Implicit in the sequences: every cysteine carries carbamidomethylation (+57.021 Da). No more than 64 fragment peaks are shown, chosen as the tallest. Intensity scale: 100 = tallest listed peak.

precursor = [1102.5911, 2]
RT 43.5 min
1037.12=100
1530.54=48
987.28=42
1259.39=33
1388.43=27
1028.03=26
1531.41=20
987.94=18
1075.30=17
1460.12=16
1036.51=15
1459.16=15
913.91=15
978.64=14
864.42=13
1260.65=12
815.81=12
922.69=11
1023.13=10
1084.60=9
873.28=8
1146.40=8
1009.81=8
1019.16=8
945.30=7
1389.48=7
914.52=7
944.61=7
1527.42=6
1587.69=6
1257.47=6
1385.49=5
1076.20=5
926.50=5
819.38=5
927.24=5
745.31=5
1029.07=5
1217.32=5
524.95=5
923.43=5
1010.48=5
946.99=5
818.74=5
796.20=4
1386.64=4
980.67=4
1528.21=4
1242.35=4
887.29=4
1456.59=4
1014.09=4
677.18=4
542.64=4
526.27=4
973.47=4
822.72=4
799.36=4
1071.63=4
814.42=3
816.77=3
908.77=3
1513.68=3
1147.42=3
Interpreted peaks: 677.18 b(6) | 745.31 y(8) | 873.28 b(18)++ | 913.91 b(19)-H2O++ | 922.69 b(19)++ | 927.24 y(10)-H2O | 945.30 y(10) | 987.28 b(20)++ | 1009.81 y(20)++ | 1037.12 b(21)++ | 1075.30 b(10) | 1076.20 b(10) iso1 | 1146.40 b(11) | 1147.42 b(11) iso1 | 1242.35 b(12)-NH3 | 1257.47 y(13) | 1259.39 b(12) | 1385.49 y(14) | 1386.64 y(14) iso1 | 1388.43 b(13) | 1389.48 b(13) iso1 | 1456.59 y(15) | 1513.68 b(15)-NH3 | 1530.54 b(15) | 1531.41 b(15) iso1 | 1587.69 b(16)
Likeliest peptide: ANKFSEAAQKAIEAAGGTVEVI [confident, 99%]
Mods: none; Molecular formula: C96H158N26O33; Monoisotopic mass: 2203.1485 Da; Precursor mass error: +8.7 ppm; Matched intensity: 59%; Protein: Large ribosomal subunit protein uL15 (rplO, A0A2T5IP64); Location: 125-146; Species: Trichococcus patagoniensis; Order not fixed by the main ion series: A1-N2, K3-E6, G17-T18

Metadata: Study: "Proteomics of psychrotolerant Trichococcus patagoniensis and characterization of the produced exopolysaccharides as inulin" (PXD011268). organism=Trichococcus patagoniensis. Sample details: strain: DSM 18806T; material: cells; treatment: growth at 0 °C; extract: French press lysate, in-gel tryptic digest; fraction: gel slice d. Digestion of the proteins employed trypsin. The instrument was LTQ Orbitrap, and the fragmentation method was CID. Low-resolution MS/MS; allow 0.5 m/z on fragment masses.